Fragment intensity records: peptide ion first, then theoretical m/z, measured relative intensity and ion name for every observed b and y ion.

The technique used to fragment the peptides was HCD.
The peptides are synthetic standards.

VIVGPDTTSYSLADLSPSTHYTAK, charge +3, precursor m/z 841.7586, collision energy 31
```
147.113  11 y(1)
213.160  100 b(2)
218.150  6 y(2)
312.228  10 b(3)
319.198  11 y(3)
369.250  9 b(4)
452.730  27 y(8)²⁺
482.261  12 y(4)
496.246  12 y(9)²⁺
619.320  10 y(5)
807.400  8 y(7)
827.410  6 y(15)²⁺
870.926  11 y(16)²⁺
904.452  78 y(8)
921.449  9 y(17)²⁺
971.973  7 y(18)²⁺
991.484  52 y(9)
1029.487  7 y(19)²⁺
1078.013  12 y(20)²⁺
1104.568  18 y(10)
1106.524  29 y(21)²⁺
1120.552  9 b(11)
1156.058  20 y(22)²⁺
1219.595  26 y(11)
1290.632  23 y(12)
1403.717  8 y(13)
1490.749  15 y(14)
```

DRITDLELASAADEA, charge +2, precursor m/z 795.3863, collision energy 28
```
219.098  17 y(2)
272.135  4 b(2)
334.124  22 y(3)
405.162  14 y(4)
422.214  12 b(7)²⁺
476.199  9 y(5)
478.756  48 b(8)²⁺
486.267  7 b(4)
514.275  39 b(9)²⁺
557.791  16 b(10)²⁺
563.231  14 y(6)
593.309  6 b(11)²⁺
601.294  23 b(5)
628.828  5 b(12)²⁺
634.268  7 y(7)
686.341  7 b(13)²⁺
714.378  28 b(6)
747.352  4 y(8)
843.421  100 b(7)
956.505  73 b(8)
1027.542  98 b(9)
1114.574  38 b(10)
1185.611  44 b(11)
1256.648  49 b(12)
1371.675  34 b(13)
```

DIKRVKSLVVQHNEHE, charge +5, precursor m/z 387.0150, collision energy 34
```
148.060  100 y(1)
229.118  9 b(2)
257.161  6 b(4)²⁺
285.119  83 y(2)
298.135  3 y(7)³⁺
333.136  64 y(5)²⁺
370.742  26 b(6)²⁺
397.165  28 y(6)²⁺
414.162  24 y(3)
414.259  19 b(7)²⁺
446.699  90 y(7)²⁺
470.801  47 b(8)²⁺
496.233  30 y(8)²⁺
513.314  10 b(4)
520.335  27 b(9)²⁺
528.205  61 y(4)
569.869  7 b(10)²⁺
633.898  6 b(11)²⁺
665.264  89 y(5)
740.478  14 b(6)
793.322  14 y(6)
827.510  4 b(7)
892.391  7 y(7)
```

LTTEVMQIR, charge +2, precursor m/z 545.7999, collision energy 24
```
175.119  14 y(1)
215.139  46 b(2)
288.203  15 y(2)
416.262  13 y(3)
438.734  23 y(7)²⁺
445.229  6 b(4)
489.258  6 y(8)²⁺
547.302  52 y(4)
646.370  54 y(5)
775.413  32 y(6)
876.461  100 y(7)
977.508  15 y(8)
```

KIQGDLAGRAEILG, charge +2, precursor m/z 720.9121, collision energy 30
```
189.123  17 y(2)
242.186  22 b(2)
302.207  3 y(3)
370.245  17 b(3)
470.272  4 b(9)²⁺
505.791  2 b(10)²⁺
542.293  15 b(5)
570.312  62 b(11)²⁺
600.323  2 y(12)²⁺
626.854  76 b(12)²⁺
655.377  7 b(6)
656.865  2 y(13)²⁺
658.388  2 y(6)
683.396  58 b(13)²⁺
715.410  25 y(7)
726.414  4 b(7)
786.447  27 y(8)
899.531  42 y(9)
939.537  2 b(9)
1014.558  14 y(10)
1071.579  80 y(11)
1139.617  10 b(11)
1199.638  100 y(12)
1252.701  6 b(12)
1312.722  28 y(13)
```

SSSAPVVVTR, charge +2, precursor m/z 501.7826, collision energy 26
```
175.071  11 b(2)
175.119  1 y(1)
262.103  5 b(3)
276.167  2 y(2)
333.140  8 b(4)
335.716  48 y(6)²⁺
371.235  5 y(7)²⁺
375.235  4 y(3)
414.751  1 y(8)²⁺
430.193  1 b(5)
458.267  1 y(9)²⁺
474.303  7 y(4)
529.262  1 b(6)
573.372  5 y(5)
628.330  1 b(7)
670.425  100 y(6)
727.398  1 b(8)
741.462  10 y(7)
828.494  21 y(8)
915.526  1 y(9)
```

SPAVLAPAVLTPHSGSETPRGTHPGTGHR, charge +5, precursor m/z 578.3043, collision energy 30
```
175.119  23 y(1)
185.092  49 b(2)
256.129  100 b(3)
312.178  3 y(2)
312.664  60 y(6)²⁺
355.198  35 b(4)
425.222  2 y(12)³⁺
468.282  13 b(5)
470.247  10 y(4)
516.254  3 y(15)³⁺
527.268  16 y(5)
539.319  17 b(6)
545.265  12 y(16)³⁺
586.805  3 y(11)²⁺
590.951  65 y(17)³⁺
623.302  95 y(18)³⁺
624.321  26 y(6)
627.864  20 b(13)²⁺
637.329  12 y(12)²⁺
656.984  25 y(19)³⁺
671.380  12 b(14)²⁺
694.679  12 y(20)³⁺
707.409  7 b(8)
727.702  22 y(21)³⁺
745.366  12 y(14)²⁺
751.381  26 y(22)³⁺
761.380  5 y(7)
773.877  31 y(15)²⁺
783.732  26 y(23)³⁺
806.477  8 b(9)
807.411  7 y(24)³⁺
817.393  70 y(16)²⁺
885.923  12 y(17)²⁺
919.449  2 y(9)
934.449  73 y(18)²⁺
984.973  25 y(19)²⁺
1041.515  12 y(20)²⁺
1091.049  3 y(21)²⁺
```